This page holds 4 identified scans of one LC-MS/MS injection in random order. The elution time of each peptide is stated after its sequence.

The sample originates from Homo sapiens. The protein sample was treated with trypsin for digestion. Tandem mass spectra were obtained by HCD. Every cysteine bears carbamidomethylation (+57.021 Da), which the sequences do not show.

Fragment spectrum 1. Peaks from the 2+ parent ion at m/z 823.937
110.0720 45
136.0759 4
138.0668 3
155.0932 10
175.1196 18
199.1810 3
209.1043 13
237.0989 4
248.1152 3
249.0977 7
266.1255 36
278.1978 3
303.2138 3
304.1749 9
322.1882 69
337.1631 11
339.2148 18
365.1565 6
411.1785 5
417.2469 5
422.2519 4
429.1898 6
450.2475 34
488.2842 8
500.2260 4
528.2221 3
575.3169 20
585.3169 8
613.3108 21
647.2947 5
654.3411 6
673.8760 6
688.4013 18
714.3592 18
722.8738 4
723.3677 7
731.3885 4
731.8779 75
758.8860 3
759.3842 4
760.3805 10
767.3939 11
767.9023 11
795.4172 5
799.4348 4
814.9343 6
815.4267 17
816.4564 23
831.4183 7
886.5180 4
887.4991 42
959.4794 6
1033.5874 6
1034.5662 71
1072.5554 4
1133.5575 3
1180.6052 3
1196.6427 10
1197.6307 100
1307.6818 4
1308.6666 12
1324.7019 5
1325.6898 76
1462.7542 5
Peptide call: IAHQYFAQLSALQ[Deamidated]R
Estimated probability: 0.99
Next best: none found
Annotation: 110.07 imm. H | 136.08 imm. Y | 175.12 y1 | 209.10 internal AH | 266.13 internal HQ | 304.17 b3-H2O | 322.19 b3 | 337.16 internal AHQ | 417.25 y3 | 422.25 a4 | 429.19 internal HQY | 450.25 b4 | 488.28 y4 | 500.23 internal AHQY | 575.32 y5 | 585.32 a5 | 613.31 b5 | 654.34 y11-H2O++ | 688.40 y6 | 722.87 y12-H2O++ | 723.37 y12-NH3++ | 731.88 y12++ | 758.89 y13-NH3++ | 759.38 y13-NH3++ 13C | 760.38 b6 | 767.39 y13++ | 767.90 y13++ 13C | 799.43 y7-NH3 | 814.93 prec-H2O++ | 815.43 prec-NH3++ | 816.46 y7 | 831.42 b7 | 887.50 y8 | 959.48 b8 | 1034.57 y9 | 1072.56 b9 | 1180.61 y10-NH3 | 1197.63 y10 | 1307.68 y11-H2O | 1308.67 y11-NH3 | 1325.69 y11 | 1462.75 y12
Retention time: 41.0 min

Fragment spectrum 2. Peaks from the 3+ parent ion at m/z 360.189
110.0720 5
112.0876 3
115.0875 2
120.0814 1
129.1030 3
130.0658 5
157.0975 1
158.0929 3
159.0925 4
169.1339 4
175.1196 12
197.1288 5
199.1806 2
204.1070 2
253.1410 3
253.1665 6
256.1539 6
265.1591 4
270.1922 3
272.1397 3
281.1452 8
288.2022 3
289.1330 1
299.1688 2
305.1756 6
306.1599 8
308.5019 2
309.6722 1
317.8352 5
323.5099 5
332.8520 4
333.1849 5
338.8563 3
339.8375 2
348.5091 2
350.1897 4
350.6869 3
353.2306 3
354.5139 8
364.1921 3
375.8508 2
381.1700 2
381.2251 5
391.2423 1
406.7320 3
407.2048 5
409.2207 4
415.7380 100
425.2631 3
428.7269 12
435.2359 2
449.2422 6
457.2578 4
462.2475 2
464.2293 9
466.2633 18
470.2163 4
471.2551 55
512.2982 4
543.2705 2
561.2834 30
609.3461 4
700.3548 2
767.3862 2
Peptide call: M[Oxidation]TLRPGTMR
Estimated probability: 0.99
Next best: none found
Annotation: 112.09 imm. R-NH3 | 158.09 y1-NH3 | 175.12 y1 | 204.11 y3++ | 270.19 internal LR | 272.14 y5-H2O++ | 281.15 y5++ | 289.13 y2-NH3 | 306.16 y2 | 338.86 prec-CH4SO+++ | 350.19 y6-H2O++ | 354.51 prec-NH3+++ | 406.73 y7-H2O++ | 407.20 y3 | 415.74 y7++ | 457.26 y8-H2O++ | 464.23 y4 | 466.26 y8++ | 543.27 y5-H2O | 561.28 y5 | 700.35 y6-NH3
Retention time: 19.5 min

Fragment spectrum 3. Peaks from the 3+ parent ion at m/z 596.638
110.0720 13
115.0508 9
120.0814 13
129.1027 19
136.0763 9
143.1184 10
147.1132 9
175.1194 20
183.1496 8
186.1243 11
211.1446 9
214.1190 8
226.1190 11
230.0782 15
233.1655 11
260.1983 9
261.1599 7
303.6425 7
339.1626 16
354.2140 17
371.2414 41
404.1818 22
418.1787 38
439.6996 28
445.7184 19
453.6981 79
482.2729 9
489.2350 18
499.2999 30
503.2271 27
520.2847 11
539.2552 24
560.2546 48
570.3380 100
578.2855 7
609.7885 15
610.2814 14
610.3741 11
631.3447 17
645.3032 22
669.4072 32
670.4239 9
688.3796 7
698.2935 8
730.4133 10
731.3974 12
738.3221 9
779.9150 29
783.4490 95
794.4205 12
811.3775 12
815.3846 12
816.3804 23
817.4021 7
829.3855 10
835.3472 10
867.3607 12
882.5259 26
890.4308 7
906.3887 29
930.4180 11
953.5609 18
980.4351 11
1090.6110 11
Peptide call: GGDPSHFHAVNVAQPVR
Estimated probability: 0.99
Next best: none found
Annotation: 110.07 imm. H | 115.05 b2 | 120.08 imm. F | 175.12 y1 | 186.12 y3++ | 214.12 internal VN | 226.12 internal QP | 230.08 b3 | 354.21 y3-NH3 | 371.24 y3 | 418.18 b8++ | 453.70 b9++ | 482.27 y4-NH3 | 499.30 y4 | 503.23 b10++ | 520.28 y14+++ | 560.25 b11++ | 570.34 y5 | 609.79 b12++ | 645.30 b13++ | 669.41 y6 | 698.29 b7 | 731.40 y13++ | 779.92 y14++ | 783.45 y7 | 835.35 b8 | 882.53 y8 | 906.39 b9 | 953.56 y9 | 1090.61 y10
Retention time: 29.8 min

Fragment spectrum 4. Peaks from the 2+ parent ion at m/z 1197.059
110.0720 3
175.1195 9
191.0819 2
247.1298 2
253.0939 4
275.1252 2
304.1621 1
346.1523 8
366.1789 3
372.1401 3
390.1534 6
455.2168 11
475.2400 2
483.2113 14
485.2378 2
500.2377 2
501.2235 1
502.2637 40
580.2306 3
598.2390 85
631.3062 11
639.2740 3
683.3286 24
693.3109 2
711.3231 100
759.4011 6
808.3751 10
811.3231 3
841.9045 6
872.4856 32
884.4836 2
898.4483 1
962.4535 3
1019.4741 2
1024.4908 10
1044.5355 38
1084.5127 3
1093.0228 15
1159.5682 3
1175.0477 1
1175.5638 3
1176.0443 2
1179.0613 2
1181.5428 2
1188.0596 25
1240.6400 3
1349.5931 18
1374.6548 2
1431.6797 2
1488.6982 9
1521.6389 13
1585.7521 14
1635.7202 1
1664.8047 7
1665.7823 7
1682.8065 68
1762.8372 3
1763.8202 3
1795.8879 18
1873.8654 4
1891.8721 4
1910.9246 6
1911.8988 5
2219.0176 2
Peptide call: [Gln->pyro-Glu]-QPHHDLPPGGSQDGDLKEPTER
Estimated probability: 0.99
Next best: none found
Annotation: 110.07 imm. H | 175.12 y1 | 191.08 b2-H2O | 247.13 internal HH-CO | 253.09 internal HD | 275.13 internal HH | 304.16 y2 | 346.15 b3 | 366.18 internal HDL | 390.15 internal HHD | 455.22 a4 | 483.21 b4 | 485.24 y4-NH3 | 502.26 y4 | 580.23 b5-H2O | 598.24 b5 | 631.31 y5 | 683.33 a6 | 693.31 b6-H2O | 711.32 b6 | 759.40 y6 | 808.38 b7 | 841.90 y16++ | 872.49 y7 | 898.45 y17++ | 962.45 b9 | 1019.47 b10 | 1024.49 y19++ | 1044.54 y9 | 1084.51 y20-NH3++ | 1093.02 y20++ | 1159.57 y10 | 1188.06 prec-H2O++ | 1349.59 b13 | 1374.65 y12 | 1431.68 y13 | 1488.70 y14 | 1521.64 b15 | 1585.75 y15 | 1664.80 y16-H2O | 1665.78 y16-NH3 | 1682.81 y16 | 1795.89 y17 | 1873.87 b18-H2O | 1891.87 b18 | 1910.92 y18 | 2219.02 b21
Retention time: 28.0 min